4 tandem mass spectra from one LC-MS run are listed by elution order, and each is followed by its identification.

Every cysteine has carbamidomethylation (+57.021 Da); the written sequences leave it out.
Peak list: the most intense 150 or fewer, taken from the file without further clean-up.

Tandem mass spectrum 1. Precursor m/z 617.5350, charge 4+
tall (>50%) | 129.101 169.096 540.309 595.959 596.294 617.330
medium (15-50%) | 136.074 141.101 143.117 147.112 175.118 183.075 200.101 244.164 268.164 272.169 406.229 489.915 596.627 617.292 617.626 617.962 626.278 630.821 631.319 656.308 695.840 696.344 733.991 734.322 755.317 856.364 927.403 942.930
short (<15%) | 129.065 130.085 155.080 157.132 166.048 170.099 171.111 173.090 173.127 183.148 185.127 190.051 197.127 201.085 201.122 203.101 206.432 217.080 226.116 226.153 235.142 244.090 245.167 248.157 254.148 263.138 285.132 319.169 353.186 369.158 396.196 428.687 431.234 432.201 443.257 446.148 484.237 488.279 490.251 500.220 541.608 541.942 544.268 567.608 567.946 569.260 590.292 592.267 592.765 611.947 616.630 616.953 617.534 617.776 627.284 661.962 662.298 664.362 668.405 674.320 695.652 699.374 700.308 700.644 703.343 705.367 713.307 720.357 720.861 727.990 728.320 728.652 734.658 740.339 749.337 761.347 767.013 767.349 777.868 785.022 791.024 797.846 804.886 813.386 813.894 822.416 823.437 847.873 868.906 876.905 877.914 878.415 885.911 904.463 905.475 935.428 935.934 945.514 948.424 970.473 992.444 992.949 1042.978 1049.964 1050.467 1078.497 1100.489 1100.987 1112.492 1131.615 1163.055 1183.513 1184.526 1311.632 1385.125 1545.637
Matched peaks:
175.118: y1+
272.169: y2+
432.201: y3+
569.260: y4+
285.132: y4++
626.278: y5+
755.317: y6+
856.364: y7+
428.687: y7++
927.403: y8+
1112.492: y10+
1183.513: y11+
592.267: y11++
1311.632: y12+
656.308: y12++
720.357: y13++
777.868: y14++
813.386: y15++
877.914: y16++
935.428: y17++
992.444: y18++
661.962: y18+++
1049.964: y19++
700.308: y19+++
1100.489: y20++
733.991: y20+++
767.013: y21+++
169.096: b2+
268.164: b3+
484.237: b5+
713.307: b7+
369.158: y6-H2O++
804.886: y15-NH3++
868.906: y16-H2O++
141.101: a2+
617.534: precursor++++
443.257: internal ADKK
446.148: internal TDND
170.099: b2+ 13C
592.765: y11++ 13C
627.284: y5+ 13C
662.298: y18+++ 13C
700.644: y19+++ 13C
720.861: y13++ 13C
734.322: y20+++ 13C
734.658: y20+++ 13C2
767.349: y21+++ 13C
813.894: y15++ 13C
878.415: y16++ 13C
935.934: y17++ 13C
992.949: y18++ 13C
1050.467: y19++ 13C
1100.987: y20++ 13C
1184.526: y11+ 13C
Plausible peptides:
1. PAVTDNDEADKKAGQATEGHCPR (confidence 0.99)
Mods: only the fixed ones
Formula: C99H159N33O39S
Error: -3.4 ppm
Order not fixed by the main ion series: P1-A2, G14-Q15

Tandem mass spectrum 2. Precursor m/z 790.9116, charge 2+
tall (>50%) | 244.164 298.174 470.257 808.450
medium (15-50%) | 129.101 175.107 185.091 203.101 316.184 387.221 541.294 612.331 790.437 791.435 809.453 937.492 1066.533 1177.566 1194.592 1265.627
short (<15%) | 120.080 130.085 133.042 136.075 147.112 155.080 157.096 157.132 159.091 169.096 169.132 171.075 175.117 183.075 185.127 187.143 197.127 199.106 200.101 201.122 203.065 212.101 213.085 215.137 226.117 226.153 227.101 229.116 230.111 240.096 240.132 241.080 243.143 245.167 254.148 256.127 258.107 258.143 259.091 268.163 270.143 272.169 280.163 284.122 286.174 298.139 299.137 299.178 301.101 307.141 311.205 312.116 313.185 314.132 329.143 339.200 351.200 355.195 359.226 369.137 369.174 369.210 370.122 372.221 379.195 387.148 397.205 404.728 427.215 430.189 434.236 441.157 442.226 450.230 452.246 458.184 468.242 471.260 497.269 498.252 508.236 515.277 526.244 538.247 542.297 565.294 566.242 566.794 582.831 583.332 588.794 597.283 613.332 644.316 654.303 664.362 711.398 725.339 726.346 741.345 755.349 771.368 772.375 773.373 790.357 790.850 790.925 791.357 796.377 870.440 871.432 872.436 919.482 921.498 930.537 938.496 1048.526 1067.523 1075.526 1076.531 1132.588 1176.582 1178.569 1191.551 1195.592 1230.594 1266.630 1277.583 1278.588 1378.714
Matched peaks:
147.112: y1+
244.164: y2+
470.257: y4+
541.294: y5+
612.331: y6+
711.398: y7+
808.450: y8+
404.728: y8++
937.492: y9+
1066.533: y10+
1194.592: y11+
1265.627: y12+
1378.714: y13+
203.101: b2+
316.184: b3+
387.221: b4+
515.277: b5+
644.316: b6+
129.101: y1-H2O+
130.085: y1-NH3+
226.153: y2-H2O+
355.195: y3-H2O+
452.246: y4-H2O+
919.482: y9-H2O+
1048.526: y10-H2O+
1176.582: y11-H2O+
1177.566: y11-NH3+
588.794: y11-H2O++
185.091: b2-H2O+
298.174: b3-H2O+
369.210: b4-H2O+
497.269: b5-H2O+
498.252: b5-NH3+
755.349: b7-H2O+
175.107: a2+
359.226: a4+
157.132: internal LA-CO
169.096: internal AP
169.132: internal PV-CO
185.127: internal LA
187.143: internal TL-CO
197.127: internal PV
199.106: internal EP-CO
200.101: internal AQ
215.137: internal TL
227.101: internal EP
230.111: internal QE-CO
240.096: internal QE-H2O
240.132: internal AAP
241.080: internal EE-H2O
258.107: internal QE
259.091: internal EE
268.163: internal PVA
286.174: internal TLA
298.139: internal APE
313.185: internal LAQ
329.143: internal AQE
339.200: internal PVAA
369.137: internal QEE-H2O
369.174: internal AAPE
387.148: internal QEE
397.205: internal EPVA
442.226: internal LAQE
458.184: internal AQEE
565.294: internal PVAAPE
245.167: y2+ 13C
299.178: b3-H2O+ 13C
471.260: y4+ 13C
542.297: y5+ 13C
613.332: y6+ 13C
809.453: y8+ 13C
938.496: y9+ 13C
1178.569: y11-NH3+ 13C
1195.592: y11+ 13C
1266.630: y12+ 13C
Plausible peptides:
1. TTLAQEEPVAAPEPK (confidence 0.99)
Mods: none
Formula: C69H113N17O25
Error: -0.4 ppm
Order not fixed by the main ion series: P12-E13

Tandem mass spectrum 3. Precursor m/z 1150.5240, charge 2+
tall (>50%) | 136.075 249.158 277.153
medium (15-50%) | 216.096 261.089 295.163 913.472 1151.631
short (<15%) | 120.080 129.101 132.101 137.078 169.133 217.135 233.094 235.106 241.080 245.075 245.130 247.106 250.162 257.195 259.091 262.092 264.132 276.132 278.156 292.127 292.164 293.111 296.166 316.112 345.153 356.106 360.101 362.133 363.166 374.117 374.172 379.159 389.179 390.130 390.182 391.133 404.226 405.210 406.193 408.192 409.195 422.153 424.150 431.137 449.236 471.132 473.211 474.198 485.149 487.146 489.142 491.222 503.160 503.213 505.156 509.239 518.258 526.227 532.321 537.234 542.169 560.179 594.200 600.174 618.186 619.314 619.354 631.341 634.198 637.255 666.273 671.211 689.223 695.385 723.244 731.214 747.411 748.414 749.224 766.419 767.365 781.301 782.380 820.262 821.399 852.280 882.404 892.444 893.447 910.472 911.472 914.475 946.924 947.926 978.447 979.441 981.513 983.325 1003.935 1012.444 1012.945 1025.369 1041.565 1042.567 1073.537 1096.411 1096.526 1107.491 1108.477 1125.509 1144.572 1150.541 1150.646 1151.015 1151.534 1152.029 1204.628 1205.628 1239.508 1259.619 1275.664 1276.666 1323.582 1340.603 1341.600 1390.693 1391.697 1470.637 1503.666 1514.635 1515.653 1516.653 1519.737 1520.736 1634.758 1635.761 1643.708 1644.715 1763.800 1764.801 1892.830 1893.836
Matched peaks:
132.101: y1+
295.163: y2+
913.472: y7+
1041.565: y8+
1204.628: y9+
1275.664: y10+
1390.693: y11+
1519.737: y12+
1634.758: y13+
1763.800: y14+
882.404: y14++
1892.830: y15+
946.924: y15++
1012.444: y16++
277.153: b2+
408.192: b3+
537.234: b4+
666.273: b5+
781.301: b6+
1025.369: b8+
1096.411: b9+
1515.653: b12+
1643.708: b13+
405.210: y3-H2O+
406.193: y3-NH3+
767.365: y6-H2O+
1003.935: y16-NH3++
249.158: a2+
509.239: a4+
216.096: internal SQ
217.135: internal LM-CO
233.094: internal ME-CO
235.106: internal AY
241.080: internal EE-H2O
245.075: internal ED
245.130: internal LM
257.195: internal KK
259.091: internal EE
261.089: internal ME
264.132: internal QY-CO
276.132: internal QF
292.127: internal QY
292.164: internal YK
316.112: internal EDA
345.153: internal QFS-H2O
356.106: internal EED-H2O
360.101: internal DED
363.166: internal QFS
374.117: internal EED
374.172: internal LME
379.159: internal SQY
390.130: internal MEE
404.226: internal KQF
431.137: internal DEDA
489.142: internal EDED
491.222: internal QFSQ
503.160: internal EEDE
503.213: internal LMEE
505.156: internal MEED
526.227: internal FSQY
532.321: internal KKQF
120.080: Imm-F
136.075: Imm-Y
137.078: Imm-Y 13C
250.162: a2+ 13C
262.092: internal ME 13C
278.156: b2+ 13C
296.166: y2+ 13C
391.133: internal MEE 13C
409.195: b3+ 13C
914.475: y7+ 13C
1012.945: y16++ 13C
1042.567: y8+ 13C
1205.628: y9+ 13C
1276.666: y10+ 13C
1391.697: y11+ 13C
1516.653: b12+ 13C
1520.736: y12+ 13C
1635.761: y13+ 13C
1644.715: b13+ 13C
1764.801: y14+ 13C
1893.836: y15+ 13C
Plausible peptides:
1. YLMEEDEDAYKKQFSQYI (confidence 0.99)
Mods: none
Formula: C104H150N22O35S
Error: -0.9 ppm
Order not fixed by the main ion series: Y1-L2, F14-Q16

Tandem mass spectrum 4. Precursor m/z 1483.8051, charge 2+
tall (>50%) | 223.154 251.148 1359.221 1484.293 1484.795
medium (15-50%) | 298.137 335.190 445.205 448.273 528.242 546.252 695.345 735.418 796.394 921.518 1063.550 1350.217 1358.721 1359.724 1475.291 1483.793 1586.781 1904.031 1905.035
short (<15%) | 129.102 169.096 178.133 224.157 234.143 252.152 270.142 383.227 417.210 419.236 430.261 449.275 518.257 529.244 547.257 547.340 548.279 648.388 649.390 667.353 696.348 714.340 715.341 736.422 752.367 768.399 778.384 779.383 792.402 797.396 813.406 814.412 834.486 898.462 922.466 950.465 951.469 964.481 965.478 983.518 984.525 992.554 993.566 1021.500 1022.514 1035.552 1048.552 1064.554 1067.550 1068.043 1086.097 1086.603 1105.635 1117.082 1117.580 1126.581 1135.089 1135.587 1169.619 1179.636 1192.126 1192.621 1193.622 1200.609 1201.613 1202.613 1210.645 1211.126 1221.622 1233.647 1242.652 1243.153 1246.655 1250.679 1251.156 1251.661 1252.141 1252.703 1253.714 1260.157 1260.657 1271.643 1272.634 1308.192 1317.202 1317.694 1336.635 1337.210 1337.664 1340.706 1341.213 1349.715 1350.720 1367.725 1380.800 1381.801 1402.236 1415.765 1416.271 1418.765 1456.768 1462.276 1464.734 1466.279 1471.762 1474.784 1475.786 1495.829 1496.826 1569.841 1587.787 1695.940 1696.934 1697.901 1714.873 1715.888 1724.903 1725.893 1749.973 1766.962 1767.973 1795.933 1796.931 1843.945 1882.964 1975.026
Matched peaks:
234.143: y2+
335.190: y3+
448.273: y4+
547.340: y5+
648.388: y6+
735.418: y7+
834.486: y8+
921.518: y9+
992.554: y10+
1105.635: y11+
1252.703: y12+
1380.800: y13+
1495.829: y14+
1695.940: y16+
1766.962: y17+
1904.031: y18+
1086.097: y21++
1358.721: y26++
251.148: b2+
419.236: b4+
548.279: b5+
695.345: b6+
796.394: b7+
964.481: b9+
1063.550: b10+
1200.609: b11+
1271.643: b12+
1471.762: b14+
1586.781: b15+
1714.873: b16+
1975.026: b18+
1260.157: b24++
129.102: y1-H2O+
430.261: y4-H2O+
1349.715: y26-H2O++
1350.217: y26-NH3++
778.384: b7-H2O+
1843.945: b17-H2O+
922.466: b17-H2O++
1251.156: b24-H2O++
1308.192: b25-NH3++
1402.236: b27-NH3++
223.154: a2+
667.353: a6+
768.399: a7+
1035.552: a10+
1474.784: precursor-H2O++
1475.291: precursor-NH3++
1483.793: precursor++
169.096: internal PA
270.142: internal TPA
298.137: internal PAE
417.210: internal FTPA
445.205: internal PAEF
546.252: internal PAEFT
224.157: a2+ 13C
252.152: b2+ 13C
449.275: y4+ 13C
547.257: internal PAEFT 13C
649.390: y6+ 13C
696.348: b6+ 13C
736.422: y7+ 13C
779.383: b7-H2O+ 13C
797.396: b7+ 13C
965.478: b9+ 13C
993.566: y10+ 13C
1064.554: b10+ 13C
1086.603: y21++ 13C
1201.613: b11+ 13C
1202.613: b11+ 13C2
1251.661: b24-H2O++ 13C
1253.714: y12+ 13C
1260.657: b24++ 13C
1350.720: y26-NH3++ 13C
1359.221: y26++ 13C
1359.724: y26++ 13C2
1381.801: y13+ 13C
1475.786: precursor-NH3++ 13C
1496.826: y14+ 13C
1587.787: b15+ 13C
1696.934: y16+ 13C
1715.888: b16+ 13C
1767.973: y17+ 13C
1905.035: y18+ 13C
Plausible peptides:
1. HLPAEFTPAVHASLDKFLASVSTVLTSK (confidence 0.99)
Mods: none
Formula: C136H216N34O40
Error: +1.5 ppm
Order not fixed by the main ion series: H1-L2, P3-A4, P8-A9, S13-L14, S27-K28

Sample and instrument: The sample under study is from Homo sapiens. Fragmentation was carried out by HCD.